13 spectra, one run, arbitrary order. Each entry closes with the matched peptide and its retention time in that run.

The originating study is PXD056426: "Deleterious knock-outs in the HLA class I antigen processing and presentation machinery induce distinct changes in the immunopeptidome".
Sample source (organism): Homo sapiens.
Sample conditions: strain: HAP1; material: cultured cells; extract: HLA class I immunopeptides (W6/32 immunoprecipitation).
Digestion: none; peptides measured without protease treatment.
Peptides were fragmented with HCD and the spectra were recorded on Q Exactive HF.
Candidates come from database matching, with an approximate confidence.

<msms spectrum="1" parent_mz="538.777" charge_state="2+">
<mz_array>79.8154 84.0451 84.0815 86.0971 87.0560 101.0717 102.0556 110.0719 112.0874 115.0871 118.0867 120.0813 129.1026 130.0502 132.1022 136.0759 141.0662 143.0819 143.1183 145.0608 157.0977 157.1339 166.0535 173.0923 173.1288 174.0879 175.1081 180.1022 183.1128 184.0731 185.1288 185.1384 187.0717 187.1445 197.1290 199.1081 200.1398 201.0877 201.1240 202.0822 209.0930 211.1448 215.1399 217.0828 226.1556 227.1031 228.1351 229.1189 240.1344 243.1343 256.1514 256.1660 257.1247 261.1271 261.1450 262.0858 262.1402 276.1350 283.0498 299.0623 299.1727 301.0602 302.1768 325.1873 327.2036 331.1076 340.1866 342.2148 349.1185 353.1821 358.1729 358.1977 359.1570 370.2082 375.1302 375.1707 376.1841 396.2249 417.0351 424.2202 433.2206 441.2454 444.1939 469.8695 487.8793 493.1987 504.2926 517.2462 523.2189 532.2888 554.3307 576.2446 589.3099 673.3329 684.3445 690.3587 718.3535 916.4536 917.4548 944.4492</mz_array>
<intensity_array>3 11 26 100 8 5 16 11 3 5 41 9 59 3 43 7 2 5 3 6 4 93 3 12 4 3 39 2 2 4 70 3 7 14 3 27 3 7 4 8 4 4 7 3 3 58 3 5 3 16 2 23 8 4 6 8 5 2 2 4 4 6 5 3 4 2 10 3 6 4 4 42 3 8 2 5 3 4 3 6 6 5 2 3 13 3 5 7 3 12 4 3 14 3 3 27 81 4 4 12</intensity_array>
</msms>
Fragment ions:
118.0867 → y1
175.1081 → y2
262.1402 → y3
376.1841 → y4
523.2189 → y5
185.1288 → b2
256.1660 → b3
327.2036 → b4
441.2454 → b5
554.3307 → b6
157.0977 → y2-H2O
358.1729 → y4-H2O
359.1570 → y4-NH3
424.2202 → b5-NH3
684.3445 → b7-NH3
157.1339 → a2
257.1247 → AAN internal
299.1727 → ANL internal
331.1076 → M(+15.99)NS-H2O internal
349.1185 → M(+15.99)NS internal
370.2082 → LAAN internal
375.1707 → NLM(+15.99) internal
86.0971 → immonium L/I
87.0560 → immonium N
Call: ALAANLM(+15.99)NSGV
Assignment confidence: 99%
Elution time: 70.3 minutes

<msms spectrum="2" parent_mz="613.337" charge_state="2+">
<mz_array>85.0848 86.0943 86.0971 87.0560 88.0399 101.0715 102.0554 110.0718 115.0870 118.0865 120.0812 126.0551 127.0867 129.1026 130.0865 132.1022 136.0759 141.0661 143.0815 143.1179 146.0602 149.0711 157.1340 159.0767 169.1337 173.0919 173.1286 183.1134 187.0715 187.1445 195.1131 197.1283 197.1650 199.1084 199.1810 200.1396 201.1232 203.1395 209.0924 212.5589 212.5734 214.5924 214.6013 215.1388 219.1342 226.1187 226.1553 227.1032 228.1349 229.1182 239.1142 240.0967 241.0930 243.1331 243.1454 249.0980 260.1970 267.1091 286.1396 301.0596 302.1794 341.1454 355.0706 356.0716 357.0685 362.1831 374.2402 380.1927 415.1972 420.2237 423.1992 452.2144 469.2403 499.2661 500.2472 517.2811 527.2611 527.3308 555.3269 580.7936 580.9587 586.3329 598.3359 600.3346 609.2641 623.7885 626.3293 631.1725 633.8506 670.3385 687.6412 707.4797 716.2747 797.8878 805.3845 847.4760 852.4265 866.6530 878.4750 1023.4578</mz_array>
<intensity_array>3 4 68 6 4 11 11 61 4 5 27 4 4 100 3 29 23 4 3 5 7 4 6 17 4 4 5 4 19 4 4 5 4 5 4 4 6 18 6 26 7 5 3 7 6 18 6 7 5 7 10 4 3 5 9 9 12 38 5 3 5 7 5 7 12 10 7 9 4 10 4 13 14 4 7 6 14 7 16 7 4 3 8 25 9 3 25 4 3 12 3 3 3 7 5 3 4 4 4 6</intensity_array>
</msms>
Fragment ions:
132.1022 → y1
260.1970 → y2
374.2402 → y3
600.3346 → y5
267.1091 → b2
380.1927 → b3
527.2611 → b4
626.3293 → b5
852.4265 → b7
249.0980 → b2-H2O
362.1831 → b3-H2O
239.1142 → a2
499.2661 → a4
598.3359 → a5
341.1454 → PEN internal
469.2403 → PENK internal
86.0971 → immonium L/I
87.0560 → immonium N
102.0554 → immonium E
110.0718 → immonium H
120.0812 → immonium F
Call: HELFVPENKL
Assignment confidence: 99%
Elution time: 67.7 minutes

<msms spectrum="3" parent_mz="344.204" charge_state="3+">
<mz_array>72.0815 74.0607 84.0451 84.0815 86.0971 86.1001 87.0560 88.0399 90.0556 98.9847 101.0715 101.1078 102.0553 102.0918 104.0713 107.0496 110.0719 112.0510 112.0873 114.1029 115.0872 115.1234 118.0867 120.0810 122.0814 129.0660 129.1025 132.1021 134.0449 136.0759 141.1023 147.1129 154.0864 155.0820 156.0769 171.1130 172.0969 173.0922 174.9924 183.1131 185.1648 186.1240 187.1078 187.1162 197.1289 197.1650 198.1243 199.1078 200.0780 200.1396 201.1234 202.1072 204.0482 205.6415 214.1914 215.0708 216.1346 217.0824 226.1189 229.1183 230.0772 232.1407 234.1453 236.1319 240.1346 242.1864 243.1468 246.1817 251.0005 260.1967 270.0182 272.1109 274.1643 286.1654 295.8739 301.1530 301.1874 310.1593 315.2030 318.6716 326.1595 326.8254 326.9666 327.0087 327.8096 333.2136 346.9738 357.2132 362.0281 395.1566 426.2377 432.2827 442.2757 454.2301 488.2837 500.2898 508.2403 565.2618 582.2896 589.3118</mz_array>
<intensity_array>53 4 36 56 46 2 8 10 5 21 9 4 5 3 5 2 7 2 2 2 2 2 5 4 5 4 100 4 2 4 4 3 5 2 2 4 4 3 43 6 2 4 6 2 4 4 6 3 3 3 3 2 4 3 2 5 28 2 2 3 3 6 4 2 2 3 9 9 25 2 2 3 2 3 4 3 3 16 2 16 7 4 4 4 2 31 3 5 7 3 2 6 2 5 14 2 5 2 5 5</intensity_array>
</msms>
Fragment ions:
118.0867 → y1
246.1817 → y2
333.2136 → y3
432.2827 → y4
242.1864 → b2
357.2132 → b3
236.1319 → b4^2
315.2030 → y3-H2O
454.2301 → b4-NH3
582.2896 → b5-NH3
101.1078 → a1
214.1914 → a2
72.0815 → immonium V
84.0451 → immonium Q-NH3
84.0815 → immonium K-NH3
86.0971 → immonium L/I
87.0560 → immonium N
88.0399 → immonium D
101.0715 → immonium Q
Call: KLDNQVSKV
Assignment confidence: 99%
Elution time: 28.6 minutes

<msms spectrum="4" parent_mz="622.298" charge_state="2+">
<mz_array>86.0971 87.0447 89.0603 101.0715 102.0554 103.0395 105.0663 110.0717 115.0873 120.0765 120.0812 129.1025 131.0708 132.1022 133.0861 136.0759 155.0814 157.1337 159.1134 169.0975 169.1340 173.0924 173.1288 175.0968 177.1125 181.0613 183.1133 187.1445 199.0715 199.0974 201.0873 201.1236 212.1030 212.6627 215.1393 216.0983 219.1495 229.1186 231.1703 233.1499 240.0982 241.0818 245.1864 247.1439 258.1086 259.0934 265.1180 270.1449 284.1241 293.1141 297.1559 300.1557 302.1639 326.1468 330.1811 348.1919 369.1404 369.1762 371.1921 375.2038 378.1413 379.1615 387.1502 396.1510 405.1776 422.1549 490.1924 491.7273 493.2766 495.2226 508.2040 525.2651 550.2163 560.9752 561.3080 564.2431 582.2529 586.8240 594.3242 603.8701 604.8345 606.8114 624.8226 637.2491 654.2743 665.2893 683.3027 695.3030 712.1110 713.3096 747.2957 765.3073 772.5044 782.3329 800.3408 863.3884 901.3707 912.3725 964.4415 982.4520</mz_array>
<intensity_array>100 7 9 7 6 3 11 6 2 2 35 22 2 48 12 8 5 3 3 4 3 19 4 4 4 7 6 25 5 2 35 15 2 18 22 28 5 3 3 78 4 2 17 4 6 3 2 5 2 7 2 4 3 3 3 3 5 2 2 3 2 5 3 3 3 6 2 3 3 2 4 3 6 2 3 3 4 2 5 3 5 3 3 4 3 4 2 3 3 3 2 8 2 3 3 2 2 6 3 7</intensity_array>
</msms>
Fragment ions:
132.1022 → y1
233.1499 → y2
216.0983 → b2
379.1615 → b3
508.2040 → b4
637.2491 → b5
765.3073 → b6
912.3725 → b7
215.1393 → y2-H2O
199.0715 → b2-NH3
490.1924 → b4-H2O
747.2957 → b6-H2O
173.1288 → VT-CO internal
183.1133 → VT-H2O internal
201.1236 → VT internal
219.1495 → FV-CO internal
240.0982 → EQ-H2O internal
241.0818 → EE-H2O internal
247.1439 → FV internal
258.1086 → EQ internal
259.0934 → EE internal
265.1180 → YE-CO internal
293.1141 → YE internal
330.1811 → FVT-H2O internal
348.1919 → FVT internal
369.1404 → EEQ-H2O internal
375.2038 → QFV internal
387.1502 → EEQ internal
405.1776 → EQF internal
422.1549 → YEE internal
550.2163 → QYEE internal
86.0971 → immonium L/I
101.0715 → immonium Q
102.0554 → immonium E
120.0812 → immonium F
136.0759 → immonium Y
Call: SQYEEQFVTL
Assignment confidence: 99%
Elution time: 95.7 minutes

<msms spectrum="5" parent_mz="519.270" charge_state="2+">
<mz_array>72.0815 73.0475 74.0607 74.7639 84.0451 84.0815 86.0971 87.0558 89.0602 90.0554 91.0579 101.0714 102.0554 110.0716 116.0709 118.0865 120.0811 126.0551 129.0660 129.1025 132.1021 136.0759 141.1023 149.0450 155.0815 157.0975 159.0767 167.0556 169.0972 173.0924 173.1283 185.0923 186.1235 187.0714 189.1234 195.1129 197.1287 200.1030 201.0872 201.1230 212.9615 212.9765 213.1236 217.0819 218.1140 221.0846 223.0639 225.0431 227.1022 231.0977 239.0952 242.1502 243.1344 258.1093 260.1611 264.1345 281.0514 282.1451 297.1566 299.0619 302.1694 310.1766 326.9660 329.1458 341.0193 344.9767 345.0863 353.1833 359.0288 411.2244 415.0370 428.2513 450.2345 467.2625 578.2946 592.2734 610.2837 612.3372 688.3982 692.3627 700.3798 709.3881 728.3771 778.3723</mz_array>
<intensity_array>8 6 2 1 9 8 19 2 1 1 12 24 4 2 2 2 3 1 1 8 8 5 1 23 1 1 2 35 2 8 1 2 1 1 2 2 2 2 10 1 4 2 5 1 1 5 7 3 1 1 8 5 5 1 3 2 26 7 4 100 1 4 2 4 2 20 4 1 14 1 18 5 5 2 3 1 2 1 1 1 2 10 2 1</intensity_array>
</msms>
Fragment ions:
132.1021 → y1
260.1611 → y2
428.2513 → y4
612.3372 → y6
709.3881 → y7
201.0872 → b2
329.1458 → b3
610.2837 → b6
778.3723 → b8
242.1502 → y2-H2O
243.1344 → y2-NH3
411.2244 → y4-NH3
692.3627 → y7-NH3
592.2734 → b6-H2O
173.0924 → a2
84.0451 → immonium E-H2O
86.0971 → immonium L/I
101.0714 → immonium Q
102.0554 → immonium E
Call: AEQPPSPAQL
Assignment confidence: 99%
Elution time: 66.0 minutes

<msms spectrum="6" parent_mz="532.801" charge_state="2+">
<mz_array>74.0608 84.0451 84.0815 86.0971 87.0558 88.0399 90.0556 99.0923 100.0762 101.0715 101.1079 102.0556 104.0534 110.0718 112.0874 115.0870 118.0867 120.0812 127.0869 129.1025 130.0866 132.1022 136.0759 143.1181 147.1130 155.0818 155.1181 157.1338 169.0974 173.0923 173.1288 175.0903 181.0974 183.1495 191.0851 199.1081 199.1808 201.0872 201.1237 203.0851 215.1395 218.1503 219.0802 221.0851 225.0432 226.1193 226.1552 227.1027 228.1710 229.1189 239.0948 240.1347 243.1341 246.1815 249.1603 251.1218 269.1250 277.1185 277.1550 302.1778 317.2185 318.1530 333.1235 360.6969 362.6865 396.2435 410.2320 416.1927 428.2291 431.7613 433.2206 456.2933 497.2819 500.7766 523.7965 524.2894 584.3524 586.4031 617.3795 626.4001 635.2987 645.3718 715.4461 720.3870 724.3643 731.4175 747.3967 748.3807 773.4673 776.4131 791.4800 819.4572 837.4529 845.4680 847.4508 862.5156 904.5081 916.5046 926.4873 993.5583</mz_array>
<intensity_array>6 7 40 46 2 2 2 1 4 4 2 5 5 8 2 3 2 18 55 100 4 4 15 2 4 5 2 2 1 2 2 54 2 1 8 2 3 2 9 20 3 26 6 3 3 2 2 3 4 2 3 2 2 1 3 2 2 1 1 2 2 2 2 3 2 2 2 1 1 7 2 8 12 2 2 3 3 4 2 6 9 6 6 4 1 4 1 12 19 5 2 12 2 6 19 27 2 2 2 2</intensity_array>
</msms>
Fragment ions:
90.0556 → y1
218.1503 → y2
317.2185 → y3
586.4031 → y5
715.4461 → y6
862.5156 → y7
431.7613 → y7^2
993.5583 → y8
497.2819 → y8^2
203.0851 → b2
635.2987 → b5
318.1530 → b5^2
748.3807 → b6
847.4508 → b7
201.1237 → y2-NH3
175.0903 → a2
720.3870 → a6
819.4572 → a7
523.7965 → parent-H2O^2
524.2894 → parent-NH3^2
433.2206 → FER internal
84.0451 → immonium E-H2O
84.0815 → immonium K-NH3
86.0971 → immonium L/I
101.1079 → immonium K
102.0556 → immonium E
104.0534 → immonium M
112.0874 → immonium R-NH3
120.0812 → immonium F
Call: AMFERIVKA
Assignment confidence: 99%
Elution time: 58.6 minutes

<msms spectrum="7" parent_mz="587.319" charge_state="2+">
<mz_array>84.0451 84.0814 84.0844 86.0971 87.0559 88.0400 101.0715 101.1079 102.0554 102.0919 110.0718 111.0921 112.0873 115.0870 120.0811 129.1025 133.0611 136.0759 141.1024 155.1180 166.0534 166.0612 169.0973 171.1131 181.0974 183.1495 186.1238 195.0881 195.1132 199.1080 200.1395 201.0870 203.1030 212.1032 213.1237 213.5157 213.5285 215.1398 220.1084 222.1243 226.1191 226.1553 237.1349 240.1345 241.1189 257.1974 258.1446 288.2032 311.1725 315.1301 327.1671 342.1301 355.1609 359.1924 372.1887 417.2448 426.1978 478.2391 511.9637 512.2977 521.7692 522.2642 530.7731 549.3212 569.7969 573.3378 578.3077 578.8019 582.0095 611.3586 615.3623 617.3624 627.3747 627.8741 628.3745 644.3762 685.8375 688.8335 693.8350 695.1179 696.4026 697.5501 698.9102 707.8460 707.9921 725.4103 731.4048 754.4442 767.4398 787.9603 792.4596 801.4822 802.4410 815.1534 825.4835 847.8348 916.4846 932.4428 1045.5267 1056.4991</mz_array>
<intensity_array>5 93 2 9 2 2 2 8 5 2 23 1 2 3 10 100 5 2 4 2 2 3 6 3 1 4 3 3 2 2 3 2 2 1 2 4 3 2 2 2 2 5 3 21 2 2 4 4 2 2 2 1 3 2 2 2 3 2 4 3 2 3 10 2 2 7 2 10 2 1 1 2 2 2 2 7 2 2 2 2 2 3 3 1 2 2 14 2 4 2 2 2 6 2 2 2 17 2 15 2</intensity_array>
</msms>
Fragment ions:
288.2032 → y2
417.2448 → y3
573.3378 → y5
644.3762 → y6
731.4048 → y7
802.4410 → y8
916.4846 → y9
1045.5267 → y10
258.1446 → b2
372.1887 → b3
521.7692 → b10^2
240.1345 → b2-H2O
241.1189 → b2-NH3
355.1609 → b3-NH3
426.1978 → b4-NH3
101.1079 → a1
578.3077 → parent-H2O^2
578.8019 → parent-NH3^2
315.1301 → ENA internal
84.0451 → immonium E-H2O
84.0814 → immonium K-NH3
86.0971 → immonium L/I
87.0559 → immonium N
102.0554 → immonium E
112.0873 → immonium R-NH3
Call: KENASAGVERL
Assignment confidence: 99%
Elution time: 32.7 minutes

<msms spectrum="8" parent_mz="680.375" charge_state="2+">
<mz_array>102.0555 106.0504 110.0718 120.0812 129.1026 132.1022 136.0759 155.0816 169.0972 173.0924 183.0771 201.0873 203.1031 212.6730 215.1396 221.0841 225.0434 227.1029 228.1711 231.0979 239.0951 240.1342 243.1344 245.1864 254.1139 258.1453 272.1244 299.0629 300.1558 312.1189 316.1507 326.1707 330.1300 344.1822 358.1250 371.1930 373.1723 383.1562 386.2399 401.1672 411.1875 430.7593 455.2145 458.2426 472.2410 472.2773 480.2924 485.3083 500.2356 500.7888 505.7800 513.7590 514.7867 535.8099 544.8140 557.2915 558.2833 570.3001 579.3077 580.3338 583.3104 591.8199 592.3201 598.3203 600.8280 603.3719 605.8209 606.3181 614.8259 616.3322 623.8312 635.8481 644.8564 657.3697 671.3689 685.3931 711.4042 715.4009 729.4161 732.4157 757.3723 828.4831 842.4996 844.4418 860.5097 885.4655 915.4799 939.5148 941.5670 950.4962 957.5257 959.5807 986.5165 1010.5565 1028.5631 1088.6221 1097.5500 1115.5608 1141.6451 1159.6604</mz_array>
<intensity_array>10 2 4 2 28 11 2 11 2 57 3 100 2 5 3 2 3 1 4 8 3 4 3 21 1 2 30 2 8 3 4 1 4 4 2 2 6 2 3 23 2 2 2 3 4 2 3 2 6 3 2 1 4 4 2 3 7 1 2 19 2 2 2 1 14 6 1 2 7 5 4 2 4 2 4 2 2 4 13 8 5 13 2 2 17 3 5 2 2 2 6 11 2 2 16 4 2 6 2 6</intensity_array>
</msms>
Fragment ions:
132.1022 → y1
245.1864 → y2
603.3719 → y5
732.4157 → y6
860.5097 → y7
430.7593 → y7^2
959.5807 → y8
480.2924 → y8^2
1088.6221 → y9
544.8140 → y9^2
1159.6604 → y10
580.3338 → y10^2
644.8564 → y11^2
201.0873 → b2
272.1244 → b3
401.1672 → b4
500.2356 → b5
757.3723 → b7
885.4655 → b8
986.5165 → b9
1115.5608 → b10
558.2833 → b10^2
614.8259 → b11^2
842.4996 → y7-H2O
941.5670 → y8-H2O
535.8099 → y9-H2O^2
1141.6451 → y10-H2O
635.8481 → y11-H2O^2
183.0771 → b2-H2O
254.1139 → b3-H2O
383.1562 → b4-H2O
1097.5500 → b10-H2O
605.8209 → b11-H2O^2
606.3181 → b11-NH3^2
173.0924 → a2
373.1723 → a4
472.2410 → a5
671.3689 → parent-H2O^2
203.1031 → TE-CO internal
215.1396 → EL-CO internal
228.1711 → VK internal
231.0979 → TE internal
240.1342 → KE-H2O internal
243.1344 → EL internal
258.1453 → KE internal
300.1558 → AEV internal
312.1189 → EAE-H2O internal
326.1707 → TEL-H2O internal
330.1300 → EAE internal
344.1822 → TEL internal
386.2399 → KEK internal
472.2773 → KTEL internal
485.3083 → VKEK internal
102.0555 → immonium E
Call: AEAEVKEKTELL
Assignment confidence: 99%
Elution time: 50.6 minutes

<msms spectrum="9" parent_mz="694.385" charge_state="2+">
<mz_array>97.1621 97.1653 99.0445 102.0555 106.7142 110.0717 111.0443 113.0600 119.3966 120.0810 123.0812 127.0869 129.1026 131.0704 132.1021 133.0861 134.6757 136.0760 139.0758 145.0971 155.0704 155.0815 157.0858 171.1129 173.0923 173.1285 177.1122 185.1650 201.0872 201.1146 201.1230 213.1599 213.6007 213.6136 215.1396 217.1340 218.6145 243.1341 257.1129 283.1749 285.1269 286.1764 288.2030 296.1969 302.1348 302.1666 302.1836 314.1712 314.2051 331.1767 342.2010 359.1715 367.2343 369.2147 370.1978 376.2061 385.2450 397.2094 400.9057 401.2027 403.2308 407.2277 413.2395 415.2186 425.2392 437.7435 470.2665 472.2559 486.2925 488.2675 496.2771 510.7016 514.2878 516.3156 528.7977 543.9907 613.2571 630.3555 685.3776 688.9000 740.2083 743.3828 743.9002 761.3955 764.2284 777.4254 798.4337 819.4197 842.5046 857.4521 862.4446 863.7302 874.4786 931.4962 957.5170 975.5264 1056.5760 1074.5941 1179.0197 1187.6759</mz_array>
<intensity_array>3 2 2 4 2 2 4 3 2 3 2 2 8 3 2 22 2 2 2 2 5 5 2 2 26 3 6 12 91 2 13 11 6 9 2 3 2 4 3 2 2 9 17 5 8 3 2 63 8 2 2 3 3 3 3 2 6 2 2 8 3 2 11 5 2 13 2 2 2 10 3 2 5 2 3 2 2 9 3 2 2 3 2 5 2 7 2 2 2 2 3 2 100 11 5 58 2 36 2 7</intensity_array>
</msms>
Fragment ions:
132.1021 → y1
288.2030 → y2
403.2308 → y3
516.3156 → y4
630.3555 → y5
777.4254 → y6
874.4786 → y7
437.7435 → y7^2
975.5264 → y8
488.2675 → y8^2
1074.5941 → y9
1187.6759 → y10
201.0872 → b2
314.1712 → b3
413.2395 → b4
514.2878 → b5
857.4521 → y7-NH3
957.5170 → y8-H2O
1056.5760 → y9-H2O
528.7977 → y9-H2O^2
496.2771 → b5-H2O
173.0923 → a2
286.1764 → a3
385.2450 → a4
486.2925 → a5
685.3776 → parent-H2O^2
173.1285 → VT-CO internal
185.1650 → IV-CO internal
201.1230 → VT internal
213.1599 → IV internal
215.1396 → EI-CO internal
243.1341 → EI internal
296.1969 → IVT-H2O internal
314.2051 → IVT internal
342.2010 → EIV internal
359.1715 → PFN internal
472.2559 → PFNI internal
743.3828 → PFNIDR internal
102.0555 → immonium E
120.0810 → immonium F
Call: AEIVTPFNIDRL
Assignment confidence: 99%
Elution time: 109.3 minutes

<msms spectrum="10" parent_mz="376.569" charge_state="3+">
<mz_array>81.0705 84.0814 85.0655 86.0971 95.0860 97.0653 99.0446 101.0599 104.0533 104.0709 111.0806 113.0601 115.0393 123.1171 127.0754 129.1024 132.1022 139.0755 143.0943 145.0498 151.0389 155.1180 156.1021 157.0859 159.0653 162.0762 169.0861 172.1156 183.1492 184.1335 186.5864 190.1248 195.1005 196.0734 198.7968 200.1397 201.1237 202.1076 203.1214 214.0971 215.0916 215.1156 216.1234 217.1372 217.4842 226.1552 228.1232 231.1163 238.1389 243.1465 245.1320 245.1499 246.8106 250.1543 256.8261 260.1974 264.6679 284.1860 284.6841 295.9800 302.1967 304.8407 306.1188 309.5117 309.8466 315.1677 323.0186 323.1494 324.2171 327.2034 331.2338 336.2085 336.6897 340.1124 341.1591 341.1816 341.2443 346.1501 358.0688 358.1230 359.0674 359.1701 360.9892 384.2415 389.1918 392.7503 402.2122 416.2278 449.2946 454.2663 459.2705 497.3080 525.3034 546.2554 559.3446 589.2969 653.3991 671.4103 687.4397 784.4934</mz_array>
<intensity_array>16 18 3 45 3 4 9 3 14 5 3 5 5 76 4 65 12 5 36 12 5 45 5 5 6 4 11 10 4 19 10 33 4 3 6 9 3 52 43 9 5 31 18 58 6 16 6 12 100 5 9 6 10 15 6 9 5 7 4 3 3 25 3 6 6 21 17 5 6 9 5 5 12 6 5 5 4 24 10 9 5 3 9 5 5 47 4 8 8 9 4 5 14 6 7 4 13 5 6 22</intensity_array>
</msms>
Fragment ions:
132.1022 → y1
260.1974 → y2
331.2338 → y3
559.3446 → y5
687.4397 → y6
784.4934 → y7
392.7503 → y7^2
449.2946 → y8^2
231.1163 → b2
384.2415 → y7-NH3^2
203.1214 → a2
84.0814 → immonium K-NH3
86.0971 → immonium L/I
104.0533 → immonium M
Call: VMLPKDIAKL
Assignment confidence: 99%
Elution time: 80.3 minutes

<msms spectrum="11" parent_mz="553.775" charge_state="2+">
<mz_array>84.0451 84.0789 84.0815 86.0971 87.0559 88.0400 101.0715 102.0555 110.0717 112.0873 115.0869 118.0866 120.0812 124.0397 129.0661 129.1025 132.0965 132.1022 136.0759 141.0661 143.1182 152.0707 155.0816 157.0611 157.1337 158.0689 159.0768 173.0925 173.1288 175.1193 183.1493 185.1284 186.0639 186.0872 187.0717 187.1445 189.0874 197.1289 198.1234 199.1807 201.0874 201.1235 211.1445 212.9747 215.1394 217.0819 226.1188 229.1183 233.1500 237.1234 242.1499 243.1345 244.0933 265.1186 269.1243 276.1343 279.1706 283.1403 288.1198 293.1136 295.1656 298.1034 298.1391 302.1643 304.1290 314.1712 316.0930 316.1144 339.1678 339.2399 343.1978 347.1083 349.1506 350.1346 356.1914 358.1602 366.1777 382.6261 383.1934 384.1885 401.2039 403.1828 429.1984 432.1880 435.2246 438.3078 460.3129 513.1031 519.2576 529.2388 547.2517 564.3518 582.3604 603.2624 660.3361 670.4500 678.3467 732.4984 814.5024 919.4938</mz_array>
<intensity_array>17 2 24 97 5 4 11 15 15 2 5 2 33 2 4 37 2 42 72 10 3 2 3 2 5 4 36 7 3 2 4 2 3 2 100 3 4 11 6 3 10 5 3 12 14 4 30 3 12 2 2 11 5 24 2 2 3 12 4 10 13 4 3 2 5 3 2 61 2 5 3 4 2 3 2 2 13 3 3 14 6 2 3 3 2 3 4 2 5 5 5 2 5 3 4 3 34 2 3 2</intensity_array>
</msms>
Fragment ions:
132.1022 → y1
295.1656 → y2
678.3467 → y6
187.0717 → b2
316.1144 → b3
429.1984 → b4
435.2246 → y4-H2O
660.3361 → y6-H2O
298.1034 → b3-H2O
159.0768 → a2
288.1198 → a3
401.2039 → a4
183.1493 → IP-CO internal
186.0872 → QG internal
198.1234 → PQ-CO internal
211.1445 → IP internal
215.1394 → EI-CO internal
226.1188 → PQ internal
237.1234 → TY-CO internal
243.1345 → EI internal
265.1186 → TY internal
283.1403 → PQG internal
384.1885 → PQGT internal
547.2517 → PQGTY internal
84.0451 → immonium E-H2O
86.0971 → immonium L/I
101.0715 → immonium Q
102.0555 → immonium E
136.0759 → immonium Y
Call: GEEIPQGTYL
Assignment confidence: 95%
Elution time: 81.6 minutes

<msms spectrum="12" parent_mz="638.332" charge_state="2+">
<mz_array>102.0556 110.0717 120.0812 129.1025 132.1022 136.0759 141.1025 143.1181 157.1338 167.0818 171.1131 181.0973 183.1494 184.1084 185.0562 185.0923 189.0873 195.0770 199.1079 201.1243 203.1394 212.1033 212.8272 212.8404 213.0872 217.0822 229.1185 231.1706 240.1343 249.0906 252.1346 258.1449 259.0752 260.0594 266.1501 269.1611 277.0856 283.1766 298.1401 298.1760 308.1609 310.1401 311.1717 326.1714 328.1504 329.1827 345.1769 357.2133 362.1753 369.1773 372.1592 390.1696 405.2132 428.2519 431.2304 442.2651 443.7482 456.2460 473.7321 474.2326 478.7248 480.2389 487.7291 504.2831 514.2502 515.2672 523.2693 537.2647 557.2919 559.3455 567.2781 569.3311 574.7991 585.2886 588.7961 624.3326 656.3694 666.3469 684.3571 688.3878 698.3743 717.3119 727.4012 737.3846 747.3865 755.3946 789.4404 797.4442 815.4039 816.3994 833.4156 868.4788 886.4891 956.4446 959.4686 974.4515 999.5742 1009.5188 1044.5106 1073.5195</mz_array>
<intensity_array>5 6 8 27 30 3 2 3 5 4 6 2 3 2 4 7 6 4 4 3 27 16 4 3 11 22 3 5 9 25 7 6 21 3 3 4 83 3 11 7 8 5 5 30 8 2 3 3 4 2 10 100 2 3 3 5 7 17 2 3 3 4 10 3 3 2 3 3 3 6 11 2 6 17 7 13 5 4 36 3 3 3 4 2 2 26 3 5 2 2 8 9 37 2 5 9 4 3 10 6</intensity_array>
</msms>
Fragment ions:
132.1022 → y1
203.1394 → y2
559.3455 → y5
688.3878 → y6
789.4404 → y7
886.4891 → y8
443.7482 → y8^2
999.5742 → y9
277.0856 → b2
390.1696 → b3
717.3119 → b6
974.4515 → b8
487.7291 → b8^2
1073.5195 → b9
537.2647 → b9^2
868.4788 → y8-H2O
213.0872 → b2-CH4SO
259.0752 → b2-H2O
326.1714 → b3-CH4SO
372.1592 → b3-H2O
956.4446 → b8-H2O
478.7248 → b8-H2O^2
1009.5188 → b9-CH4SO
249.0906 → a2
362.1753 → a3
143.1181 → VA-CO internal
171.1131 → VA internal
181.0973 → PT-H2O internal
199.1079 → PT internal
201.1243 → EV-CO internal
229.1185 → EV internal
310.1401 → PTE-H2O internal
328.1504 → PTE internal
357.2133 → KEV internal
428.2519 → KEVA internal
456.2460 → PTEK internal
585.2886 → PTEKE internal
684.3571 → PTEKEV internal
102.0556 → immonium E
Call: M(+15.99)ELPTEKEVAL
Assignment confidence: 99%
Likely co-fragmented peptide: KEFVGGNTPNVL/2 at m/z 637.84, with y2 231.1706, b2 258.1449, b3 405.2132, y4 442.2651, b4 504.2831, b8 833.4156, b10 1044.5106
Elution time: 71.6 minutes

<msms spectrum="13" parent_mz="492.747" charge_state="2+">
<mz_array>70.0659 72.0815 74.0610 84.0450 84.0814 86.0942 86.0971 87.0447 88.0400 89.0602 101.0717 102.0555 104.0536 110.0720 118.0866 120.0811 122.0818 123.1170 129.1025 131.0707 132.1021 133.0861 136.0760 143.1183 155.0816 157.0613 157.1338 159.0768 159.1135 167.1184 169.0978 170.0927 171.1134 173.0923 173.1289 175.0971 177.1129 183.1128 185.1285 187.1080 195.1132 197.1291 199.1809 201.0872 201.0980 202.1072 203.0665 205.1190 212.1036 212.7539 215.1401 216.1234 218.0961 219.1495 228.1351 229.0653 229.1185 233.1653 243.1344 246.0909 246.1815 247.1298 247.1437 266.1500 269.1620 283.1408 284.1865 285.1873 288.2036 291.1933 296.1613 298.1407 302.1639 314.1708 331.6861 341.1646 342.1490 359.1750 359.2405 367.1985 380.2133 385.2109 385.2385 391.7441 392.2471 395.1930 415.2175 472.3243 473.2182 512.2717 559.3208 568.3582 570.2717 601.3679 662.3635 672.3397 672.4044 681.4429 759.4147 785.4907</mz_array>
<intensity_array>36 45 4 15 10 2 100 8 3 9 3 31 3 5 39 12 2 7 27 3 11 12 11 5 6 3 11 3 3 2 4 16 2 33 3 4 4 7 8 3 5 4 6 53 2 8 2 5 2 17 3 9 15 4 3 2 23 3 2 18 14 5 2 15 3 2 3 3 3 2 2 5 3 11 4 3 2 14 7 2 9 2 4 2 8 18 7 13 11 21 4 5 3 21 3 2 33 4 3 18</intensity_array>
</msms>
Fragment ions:
118.0866 → y1
247.1298 → y2
415.2175 → y4
512.2717 → y5
246.0909 → b2
359.1750 → b3
473.2182 → b4
570.2717 → b5
229.1185 → y2-H2O
229.0653 → b2-NH3
341.1646 → b3-H2O
342.1490 → b3-NH3
218.0961 → a2
266.1500 → PPA internal
298.1407 → PAE internal
395.1930 → PPAE internal
70.0659 → immonium P
72.0815 → immonium V
84.0450 → immonium E-H2O
86.0971 → immonium L/I
102.0555 → immonium E
104.0536 → immonium M
Call: NMLNPPAEV
Assignment confidence: 99%
Elution time: 81.3 minutes